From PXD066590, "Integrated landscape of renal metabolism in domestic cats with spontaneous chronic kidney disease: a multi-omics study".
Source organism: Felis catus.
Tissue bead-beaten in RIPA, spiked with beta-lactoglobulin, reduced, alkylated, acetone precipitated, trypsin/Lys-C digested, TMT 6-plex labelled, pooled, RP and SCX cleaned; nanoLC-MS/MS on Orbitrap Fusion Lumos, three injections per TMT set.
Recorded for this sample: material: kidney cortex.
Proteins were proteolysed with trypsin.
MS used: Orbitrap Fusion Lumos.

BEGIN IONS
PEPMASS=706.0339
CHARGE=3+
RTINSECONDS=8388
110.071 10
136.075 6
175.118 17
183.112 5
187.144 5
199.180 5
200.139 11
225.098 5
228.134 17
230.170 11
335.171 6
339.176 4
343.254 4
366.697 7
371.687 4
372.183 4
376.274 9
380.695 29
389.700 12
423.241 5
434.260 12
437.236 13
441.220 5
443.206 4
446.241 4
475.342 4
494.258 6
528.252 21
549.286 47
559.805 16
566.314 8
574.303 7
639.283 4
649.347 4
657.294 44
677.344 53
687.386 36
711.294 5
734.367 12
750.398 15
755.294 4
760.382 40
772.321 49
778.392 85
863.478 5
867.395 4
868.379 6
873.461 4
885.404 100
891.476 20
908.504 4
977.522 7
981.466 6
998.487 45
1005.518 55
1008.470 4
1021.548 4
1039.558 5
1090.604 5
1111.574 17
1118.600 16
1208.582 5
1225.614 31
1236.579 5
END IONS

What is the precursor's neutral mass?
2115.080 Da, the result of (m/z minus 1.00728) times 3.

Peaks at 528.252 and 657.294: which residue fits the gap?
The match is glutamate (E): gap 129.042, residue mass 129.043.

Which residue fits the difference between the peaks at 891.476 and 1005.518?
A gap of 114.042 fits asparagine (N), residue mass 114.043.

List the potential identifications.
[+229.1629]-GFDQTINLILDESHER (99%)

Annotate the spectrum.
885.404: y7+
778.392: b5+
1005.518: b7+
677.344: b4+
772.321: y6+
549.286: b3+
998.487: y8+
657.294: y5+
760.382: b5-H2O+
1225.614: y10+
528.252: y4+
891.476: b6+
175.118: y1+
228.134: internal IN
1111.574: y9+
1118.600: b8+
750.398: a5+
434.260: b2+
230.170: tag ion
200.139: internal IN-CO
110.071: immonium H
977.522: a7+
981.466: y8-NH3+
868.379: y7-NH3+
441.220: y3+
1090.604: a8+
1208.582: y10-NH3+
863.478: a6+
225.098: internal SH
867.395: y7-H2O+
755.294: y6-NH3+
873.461: b6-H2O+
639.283: y5-H2O+
649.347: a4+
443.206: y7++